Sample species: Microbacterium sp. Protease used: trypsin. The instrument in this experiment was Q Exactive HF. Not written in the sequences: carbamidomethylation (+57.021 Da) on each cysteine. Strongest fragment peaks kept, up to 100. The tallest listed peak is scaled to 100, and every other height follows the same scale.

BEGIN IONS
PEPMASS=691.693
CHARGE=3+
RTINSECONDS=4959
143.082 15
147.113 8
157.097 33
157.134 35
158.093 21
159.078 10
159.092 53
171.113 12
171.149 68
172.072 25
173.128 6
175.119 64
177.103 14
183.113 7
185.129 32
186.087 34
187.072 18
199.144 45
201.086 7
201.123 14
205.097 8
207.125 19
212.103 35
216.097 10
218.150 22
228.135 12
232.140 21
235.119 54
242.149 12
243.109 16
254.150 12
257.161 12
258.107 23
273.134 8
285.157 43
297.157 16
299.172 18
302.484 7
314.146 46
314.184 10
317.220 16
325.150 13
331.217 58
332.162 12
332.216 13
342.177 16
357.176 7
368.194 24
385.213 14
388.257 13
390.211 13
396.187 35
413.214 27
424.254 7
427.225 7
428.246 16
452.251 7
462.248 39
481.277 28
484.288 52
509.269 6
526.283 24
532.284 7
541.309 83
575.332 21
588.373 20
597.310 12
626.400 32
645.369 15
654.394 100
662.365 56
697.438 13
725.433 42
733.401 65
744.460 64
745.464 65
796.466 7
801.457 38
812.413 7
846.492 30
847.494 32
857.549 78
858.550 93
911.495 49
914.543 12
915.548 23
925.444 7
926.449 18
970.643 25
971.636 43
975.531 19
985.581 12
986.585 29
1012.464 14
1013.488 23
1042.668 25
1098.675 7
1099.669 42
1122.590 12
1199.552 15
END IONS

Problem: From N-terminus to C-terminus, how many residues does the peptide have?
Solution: Peptide length = 21 residues.

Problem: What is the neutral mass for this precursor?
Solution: That works out to 2072.057 Da: (m/z − 1.00728) × 3.

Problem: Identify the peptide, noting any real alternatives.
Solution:
1) VVGEASPTATNAELASLMVGR (0.99)

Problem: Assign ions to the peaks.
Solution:
- y1-NH3, 158.093
- a2, 171.149
- y1, 175.119
- b2, 199.144
- y2, 232.140
- y3-NH3, 314.184
- b4, 385.213
- y4, 462.248
- y5, 575.332
- y6, 662.365
- y7, 733.401
- b9, 812.413
- y8, 846.492
- y8 M+1, 847.494
- y9, 975.531
Looks chimeric with: VGANAILGVSLAVAK, charge 2, m/z 691.92; its peaks: y1 147.113, b2 157.097, y2 218.150, b3 228.135, y3 317.220, b4 342.177, y4 388.257, b5 413.214, y6 588.373, y8 744.460, y9 857.549